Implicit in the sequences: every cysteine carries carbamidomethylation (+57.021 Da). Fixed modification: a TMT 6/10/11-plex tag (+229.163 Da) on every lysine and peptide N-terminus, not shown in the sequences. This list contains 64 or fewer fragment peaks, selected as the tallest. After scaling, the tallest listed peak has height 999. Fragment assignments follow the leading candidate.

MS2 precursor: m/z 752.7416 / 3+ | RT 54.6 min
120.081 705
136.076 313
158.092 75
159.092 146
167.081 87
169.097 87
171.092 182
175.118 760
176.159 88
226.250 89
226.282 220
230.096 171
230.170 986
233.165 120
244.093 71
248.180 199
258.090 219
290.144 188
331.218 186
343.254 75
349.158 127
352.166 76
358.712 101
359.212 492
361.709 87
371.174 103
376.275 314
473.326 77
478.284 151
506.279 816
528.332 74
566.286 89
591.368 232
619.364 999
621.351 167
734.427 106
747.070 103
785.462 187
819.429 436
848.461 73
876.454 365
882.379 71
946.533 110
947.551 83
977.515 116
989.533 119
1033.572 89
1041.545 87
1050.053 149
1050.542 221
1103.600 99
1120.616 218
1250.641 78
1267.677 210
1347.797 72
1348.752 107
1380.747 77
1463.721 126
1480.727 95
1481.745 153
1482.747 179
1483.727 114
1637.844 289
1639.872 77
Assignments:
619.36 b3
230.17 intact tag
506.28 b2
175.12 y1
120.08 imm. F
359.21 b1
819.43 y12^2+
876.45 b5
1637.84 y12
591.37 a3
258.09 internal PC
1120.62 y8
1267.68 y9
290.14 y2
331.22 a1
230.10 internal PC-CO
478.28 a2
989.53 b6
946.53 y6
371.17 internal IPC
747.07 precursor-NH3^3+
1103.60 y8-NH3
1033.57 y7
1041.55 b14^2+
1250.64 y9-NH3
1380.75 y10
158.09 y1-NH3
Interpretation: EFIPCIFSSGIKEDR (very strong)
Calculated mass: 2255.2026 Da
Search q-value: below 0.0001
Species: Homo sapiens
Precursor neutral mass: 2255.203 Da
Order not shown by the fragments: P4-C5, G10-E13

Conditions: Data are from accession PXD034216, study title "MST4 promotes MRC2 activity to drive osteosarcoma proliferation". Organism: Homo sapiens. Sample details: strain: SaOS-2; material: osteosarcoma cells; tmt mix: MST4 overexpression and empty vector control, three replicates each. Protease for the digest: trypsin. Acquisition: HCD on Orbitrap Fusion.